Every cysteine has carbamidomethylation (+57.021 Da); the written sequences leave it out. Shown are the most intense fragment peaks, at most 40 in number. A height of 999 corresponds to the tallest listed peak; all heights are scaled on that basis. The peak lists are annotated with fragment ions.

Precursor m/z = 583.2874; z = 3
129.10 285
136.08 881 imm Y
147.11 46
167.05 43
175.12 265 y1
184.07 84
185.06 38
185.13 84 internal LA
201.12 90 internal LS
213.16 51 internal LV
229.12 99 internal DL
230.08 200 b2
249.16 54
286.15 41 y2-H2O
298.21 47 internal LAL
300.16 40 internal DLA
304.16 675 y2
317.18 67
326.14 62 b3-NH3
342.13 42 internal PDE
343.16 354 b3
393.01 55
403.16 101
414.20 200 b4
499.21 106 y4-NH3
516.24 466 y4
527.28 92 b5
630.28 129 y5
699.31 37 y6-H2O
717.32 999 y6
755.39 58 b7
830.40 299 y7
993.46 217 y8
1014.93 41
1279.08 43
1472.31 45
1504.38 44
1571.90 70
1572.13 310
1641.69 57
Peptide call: NDLALVEYLSNPDER
Posterior probability: 0.99
Other possibilities: none found
PTMs: none | Formula: C75H118N20O28 | Calculated monoisotopic mass: 1746.8424 Da | Precursor error: -1.2 ppm | Share of listed intensity explained: 80% | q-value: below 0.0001 | Observed mass: 1746.840 Da

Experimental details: Organism(s): Schistosoma mansoni. Conditions of this sample: material: esophageal fragment; time: adult, 45 days after mouse infection. Proteolysis: trypsin.